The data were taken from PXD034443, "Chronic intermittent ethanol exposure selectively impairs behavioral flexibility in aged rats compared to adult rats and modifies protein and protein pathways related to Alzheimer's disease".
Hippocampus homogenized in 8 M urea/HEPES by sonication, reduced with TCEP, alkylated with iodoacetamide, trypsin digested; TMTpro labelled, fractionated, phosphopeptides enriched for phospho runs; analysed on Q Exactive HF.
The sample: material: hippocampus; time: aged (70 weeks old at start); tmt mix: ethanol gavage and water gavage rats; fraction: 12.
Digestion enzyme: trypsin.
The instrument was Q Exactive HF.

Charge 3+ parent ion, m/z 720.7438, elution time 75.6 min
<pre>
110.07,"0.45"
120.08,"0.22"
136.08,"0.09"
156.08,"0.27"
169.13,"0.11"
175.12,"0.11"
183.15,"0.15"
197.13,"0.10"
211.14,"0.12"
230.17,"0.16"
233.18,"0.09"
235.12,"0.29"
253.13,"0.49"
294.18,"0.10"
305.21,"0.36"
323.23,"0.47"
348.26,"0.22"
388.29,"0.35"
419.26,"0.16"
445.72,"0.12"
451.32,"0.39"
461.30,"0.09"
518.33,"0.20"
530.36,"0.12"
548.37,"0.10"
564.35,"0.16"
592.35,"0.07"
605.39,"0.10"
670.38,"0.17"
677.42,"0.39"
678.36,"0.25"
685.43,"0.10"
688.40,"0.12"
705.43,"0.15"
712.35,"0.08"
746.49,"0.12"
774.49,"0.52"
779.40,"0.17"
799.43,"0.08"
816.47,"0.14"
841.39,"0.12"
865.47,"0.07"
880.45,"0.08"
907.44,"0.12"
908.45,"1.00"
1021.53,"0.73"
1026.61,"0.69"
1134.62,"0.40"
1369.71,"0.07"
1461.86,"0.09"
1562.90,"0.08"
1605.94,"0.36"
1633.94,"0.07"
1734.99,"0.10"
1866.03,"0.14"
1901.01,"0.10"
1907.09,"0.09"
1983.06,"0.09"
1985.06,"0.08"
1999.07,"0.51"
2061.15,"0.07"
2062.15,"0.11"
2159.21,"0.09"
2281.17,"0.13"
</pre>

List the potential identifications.
(tmtpro)-NVC(cam)TELLPIMK(tmtpro)PH
Confidence in the match: 99%
Other candidates: none close

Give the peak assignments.
908.45,b(5)+
1021.53,b(6)+
1026.61,y(6)+
774.49,int PIMK(tmtpro)
253.13,y(2)+
110.07,immonium H
1134.62,b(7)+
305.21,intact tag
235.12,y(2)-H2O+
156.08,y(1)+
678.36,b(3)+
518.33,b(2)+
779.40,b(4)+
419.26,b(1)+
816.47,y(4)+
685.43,y(3)+
880.45,a(5)+

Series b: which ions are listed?
b1, b2, b3, b4, b5, b6 and b7.

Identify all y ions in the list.
y1, y2, y3, y4 and y6.